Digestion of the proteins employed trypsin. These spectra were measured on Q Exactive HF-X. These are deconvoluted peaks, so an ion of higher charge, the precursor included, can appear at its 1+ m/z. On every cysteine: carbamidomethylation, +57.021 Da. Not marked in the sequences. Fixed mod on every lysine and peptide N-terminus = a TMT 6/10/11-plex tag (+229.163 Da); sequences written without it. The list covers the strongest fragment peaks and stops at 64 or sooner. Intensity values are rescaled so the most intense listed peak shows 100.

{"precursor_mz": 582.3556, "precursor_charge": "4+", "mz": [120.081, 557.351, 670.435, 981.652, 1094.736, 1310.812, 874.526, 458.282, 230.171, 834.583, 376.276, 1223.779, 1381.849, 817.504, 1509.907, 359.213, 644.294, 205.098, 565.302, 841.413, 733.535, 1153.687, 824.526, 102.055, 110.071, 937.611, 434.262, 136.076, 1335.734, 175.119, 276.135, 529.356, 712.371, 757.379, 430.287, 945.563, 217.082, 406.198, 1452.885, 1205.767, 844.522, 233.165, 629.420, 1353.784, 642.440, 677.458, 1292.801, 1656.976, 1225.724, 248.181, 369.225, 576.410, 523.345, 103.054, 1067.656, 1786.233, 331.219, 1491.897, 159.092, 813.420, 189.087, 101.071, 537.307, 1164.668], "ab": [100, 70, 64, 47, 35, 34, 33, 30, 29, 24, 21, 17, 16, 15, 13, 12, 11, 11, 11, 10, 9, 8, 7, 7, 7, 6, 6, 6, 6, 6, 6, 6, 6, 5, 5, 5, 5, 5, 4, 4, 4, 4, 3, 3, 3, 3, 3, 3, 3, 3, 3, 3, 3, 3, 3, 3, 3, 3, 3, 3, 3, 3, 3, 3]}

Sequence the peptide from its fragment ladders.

With a charge of 4+, the precursor at m/z 582.3556 amounts to 2325.393 Da as a neutral molecule.

y series read C-terminus first; origin at water plus a proton (19.018):
y1 376.276: +357.258 = K(+229.16)
y2 733.535: +357.259 = K(+229.16)
y3 834.583: +101.048 = T
y4 981.652: +147.069 = F
y5 1094.736: +113.084 = L/I
y6 1223.779: +129.043 = E
y7 1310.812: +87.033 = S
y8 1381.849: +71.037 = A
y9 1452.885: +71.036 = A
y10 1509.907: +57.022 = G
y11 1656.976: +147.069 = F
Whole peptide (MH+) minus the last y ion: 669.42 = an unresolved gap

Reading from the N-terminal end, the b series starts at a proton (1.007):
b1 359.213: +358.206 = E with the terminal +229.16
b2 458.282: +99.069 = V
b3 557.351: +99.069 = V
b4 670.435: +113.084 = L/I
b5 817.504: +147.069 = F
b6 874.526: +57.022 = G
b7 945.563: +71.037 = A

Peptide matched to the spectrum: EVVIFGAASELFTKK, computed mass 2325.392 Da. The ladders do not distinguish L from I.

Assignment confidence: near certain
Peak assignments: 102.055 is imm. E, 120.081 is imm. F, 189.087 is internal SE-CO, 205.098 is internal FG, 217.082 is internal SE, 230.171 is tag ion, 276.135 is internal FGA, 331.219 is a(1), 359.213 is b(1), 376.276 is y(1), 430.287 is a(2), 458.282 is b(2), 529.356 is a(3), 557.351 is b(3), 642.440 is a(4), 670.435 is b(4), 733.535 is y(2), 817.504 is b(5), 834.583 is y(3), 874.526 is b(6), 945.563 is b(7), 981.652 is y(4), 1094.736 is y(5), 1205.767 is y(6)-H2O, 1223.779 is y(6), 1292.801 is y(7)-H2O, 1310.812 is y(7), 1381.849 is y(8), 1452.885 is y(9), 1491.897 is y(10)-H2O, 1509.907 is y(10), 1656.976 is y(11)